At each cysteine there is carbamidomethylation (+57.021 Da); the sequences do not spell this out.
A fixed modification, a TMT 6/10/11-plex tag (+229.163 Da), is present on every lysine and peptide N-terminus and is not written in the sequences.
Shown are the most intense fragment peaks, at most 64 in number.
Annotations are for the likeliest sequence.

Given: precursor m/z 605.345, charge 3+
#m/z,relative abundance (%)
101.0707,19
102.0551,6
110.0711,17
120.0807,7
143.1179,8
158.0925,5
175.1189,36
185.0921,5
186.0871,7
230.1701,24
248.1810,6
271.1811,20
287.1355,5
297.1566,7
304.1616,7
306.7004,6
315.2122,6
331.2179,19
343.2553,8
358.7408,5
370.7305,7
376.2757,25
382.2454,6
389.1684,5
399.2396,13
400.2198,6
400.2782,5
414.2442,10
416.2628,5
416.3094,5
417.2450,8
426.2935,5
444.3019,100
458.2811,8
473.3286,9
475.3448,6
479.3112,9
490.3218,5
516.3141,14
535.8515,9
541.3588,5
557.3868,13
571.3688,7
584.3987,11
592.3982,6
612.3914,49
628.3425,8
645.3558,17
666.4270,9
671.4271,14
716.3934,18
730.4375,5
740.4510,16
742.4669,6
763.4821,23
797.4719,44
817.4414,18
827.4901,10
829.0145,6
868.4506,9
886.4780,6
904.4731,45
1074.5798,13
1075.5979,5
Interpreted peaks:
444.3019 → b2
612.3914 → b4
904.4731 → y8
797.4719 → b6
175.1189 → y1
230.1701 → cleaved tag
331.2179 → b1
101.0707 → imm. Q
817.4414 → y7
716.3934 → y6
645.3558 → y5
740.4510 → b5
516.3141 → y4
1074.5798 → y10
399.2396 → y3-H2O
584.3987 → a4
417.2450 → y3
186.0871 → QG internal
304.1616 → y2
297.1566 → PAQ internal
102.0551 → imm. E
400.2198 → y3-NH3
389.1684 → STAE internal
541.3588 → b3
416.3094 → a2
426.2935 → b2-H2O
287.1355 → y2-NH3
158.0925 → y1-NH3
Shortlist:
1. TLPAQGLSTAEVLER 99%
Bonds covered: 14 of 14
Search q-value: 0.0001
From protein: Sphingosine-1-phosphate lyase 1 (Sgpl1, Q8CHN6)
Location: 115-129
Measured neutral mass: 1813.013 Da
Residues the ladder does not order: none

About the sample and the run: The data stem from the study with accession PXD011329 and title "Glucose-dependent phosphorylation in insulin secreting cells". Source organism: Rattus norvegicus. The study asks how glucose stimulation changes protein phosphorylation and kinase activity over time in insulin-secreting rat beta-cells. INS-1E cells were exposed to high glucose (16.7 mM) or kept at low glucose (2.5 mM) for 5, 30 and 60 min. Samples were TMT10plex-multiplexed, so each run holds several conditions, and both phospho-enriched and non-enriched fractions were analysed. Recorded for this sample: strain: INS-1E; material: cell lysate; medium: Krebs-Ringer bicarbonate HEPES buffer; multiplexed conditions: high glucose 16.7 mM and low glucose 2.5 mM at 5, 30 and 60 min. Digestion was done with trypsin. The instrument in this experiment was LTQ Orbitrap Elite.